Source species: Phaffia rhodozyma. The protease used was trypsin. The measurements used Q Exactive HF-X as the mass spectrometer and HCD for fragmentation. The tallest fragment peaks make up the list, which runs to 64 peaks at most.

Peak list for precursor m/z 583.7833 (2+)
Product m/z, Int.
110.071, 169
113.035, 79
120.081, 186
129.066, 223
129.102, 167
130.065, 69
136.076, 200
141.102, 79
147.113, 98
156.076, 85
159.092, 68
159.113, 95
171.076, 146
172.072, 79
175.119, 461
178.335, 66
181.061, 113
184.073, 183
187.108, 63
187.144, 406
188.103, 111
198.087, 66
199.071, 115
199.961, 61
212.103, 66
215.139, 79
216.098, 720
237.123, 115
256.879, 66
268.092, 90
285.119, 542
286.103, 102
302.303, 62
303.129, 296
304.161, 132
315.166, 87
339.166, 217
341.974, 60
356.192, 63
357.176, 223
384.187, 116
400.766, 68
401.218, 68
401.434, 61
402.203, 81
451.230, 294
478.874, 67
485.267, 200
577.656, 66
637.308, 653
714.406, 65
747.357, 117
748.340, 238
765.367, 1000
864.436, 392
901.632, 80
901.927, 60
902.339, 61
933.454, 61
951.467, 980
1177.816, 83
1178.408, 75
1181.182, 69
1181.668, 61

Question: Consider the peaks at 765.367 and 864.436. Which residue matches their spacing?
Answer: A gap of 99.069 fits valine (V), residue mass 99.068.

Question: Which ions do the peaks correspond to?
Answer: 120.08 -> immonium F, 159.09 -> immonium W, 159.11 -> int SV-CO, 175.12 -> y1, 187.11 -> int SV, 188.10 -> a2, 198.09 -> b2-H2O, 199.07 -> b2-NH3, 216.10 -> b2, 285.12 -> b3-H2O, 286.10 -> b3-NH3, 303.13 -> b3, 304.16 -> y2, 315.17 -> int SVQ, 384.19 -> b4-H2O, 451.23 -> y3, 637.31 -> y4, 747.36 -> y5-H2O, 748.34 -> y5-NH3, 765.37 -> y5, 864.44 -> y6, 933.45 -> y7-H2O, 951.47 -> y7

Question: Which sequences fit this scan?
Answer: TNSVQWFER
P(correct): 0.99
Other candidates: nothing close

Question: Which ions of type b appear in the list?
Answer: b2 and b3.

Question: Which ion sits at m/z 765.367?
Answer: The peak at m/z 765.367 is y5: the last 5 residues (QWFER), charge 1+.